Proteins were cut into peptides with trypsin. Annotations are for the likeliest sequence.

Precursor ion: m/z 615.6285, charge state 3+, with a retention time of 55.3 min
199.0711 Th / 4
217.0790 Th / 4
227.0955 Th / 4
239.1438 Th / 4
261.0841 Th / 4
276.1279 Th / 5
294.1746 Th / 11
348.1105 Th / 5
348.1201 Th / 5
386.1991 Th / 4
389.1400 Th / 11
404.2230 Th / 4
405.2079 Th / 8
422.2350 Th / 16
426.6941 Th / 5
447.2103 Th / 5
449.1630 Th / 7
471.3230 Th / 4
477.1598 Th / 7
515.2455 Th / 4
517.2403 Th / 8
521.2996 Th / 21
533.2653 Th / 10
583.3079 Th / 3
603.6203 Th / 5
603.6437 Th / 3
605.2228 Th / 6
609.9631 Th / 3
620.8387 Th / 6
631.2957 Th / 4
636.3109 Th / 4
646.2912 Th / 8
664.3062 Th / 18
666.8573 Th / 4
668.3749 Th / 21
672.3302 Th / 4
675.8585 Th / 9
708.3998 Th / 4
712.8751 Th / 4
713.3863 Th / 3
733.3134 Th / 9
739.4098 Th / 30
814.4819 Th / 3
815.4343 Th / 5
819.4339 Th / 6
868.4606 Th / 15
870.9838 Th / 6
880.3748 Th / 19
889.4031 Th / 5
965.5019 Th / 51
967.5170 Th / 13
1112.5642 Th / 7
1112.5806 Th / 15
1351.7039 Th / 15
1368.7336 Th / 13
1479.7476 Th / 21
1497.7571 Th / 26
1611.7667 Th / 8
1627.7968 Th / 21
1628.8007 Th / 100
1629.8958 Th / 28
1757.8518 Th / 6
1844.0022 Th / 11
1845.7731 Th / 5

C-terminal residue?
Lysine, K.

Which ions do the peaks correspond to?
294.1746 is y2 +FK | 422.2350 is y3 +Q | 521.2996 is y4 +V | 668.3749 is y5 +F | 739.4098 is y6 +A | 868.4606 is y7 +E | 965.5019 is y8 +P | 1112.5806 is y9 +F | 620.8387 is y10^2 +K | 1368.7336 is y11 +Q | 1497.7571 is y12 +E | 1628.8007 is y13 +M | 1757.8518 is y14 +E | 217.0790 is b2 +SE | 348.1201 is b3 +M | 477.1598 is b4 +E | 605.2228 is b5 +Q | 733.3134 is b6 +K | 880.3748 is b7 +F | 405.2079 is y3-17 | 1351.7039 is y11-17 | 675.8585 is y11-18^2 | 1479.7476 is y12-18 | 1611.7667 is y13-17 | 199.0711 is b2-18 | 609.9631 is prec-17^3 | 386.1991 is internal EQK | 517.2403 is internal MEQK | 533.2653 is internal EQKF | 672.3302 is internal PEAFVQ

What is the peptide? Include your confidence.
1. SEMEQKFPEAFVQFK (99%)